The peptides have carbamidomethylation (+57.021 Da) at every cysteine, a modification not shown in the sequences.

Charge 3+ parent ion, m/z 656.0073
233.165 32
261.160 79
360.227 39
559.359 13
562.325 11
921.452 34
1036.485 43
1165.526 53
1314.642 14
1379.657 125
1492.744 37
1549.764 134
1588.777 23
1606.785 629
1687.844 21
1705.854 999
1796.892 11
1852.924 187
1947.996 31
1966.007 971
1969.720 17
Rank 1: LFVGGIK[hydroxyisobutyryl]EDTEEHHLR
How sure: 55%
Close rivals: IFVGGIK[hydroxyisobutyryl]EDTEEHHLR, 35%
These differ only by I and L, which have the same mass.
Fragment assignments (best match): {"233.165": "a2", "261.160": "b2", "360.227": "b3", "562.325": "y4", "921.452": "y7", "1036.485": "y8", "1165.526": "y9", "1379.657": "y10", "1492.744": "y11", "1549.764": "y12", "1588.777": "y13-H2O", "1606.785": "y13", "1687.844": "y14-H2O", "1705.854": "y14", "1852.924": "y15", "1966.007": "prec"}

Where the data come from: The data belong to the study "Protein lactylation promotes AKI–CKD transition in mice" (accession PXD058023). The specimen is from Mus musculus. Experimental condition: material: kidney. Proteolysis: trypsin. The mass spectrometer was timsTOF Pro. Where isotope peaks gave a fragment's charge, it was converted to its singly charged m/z.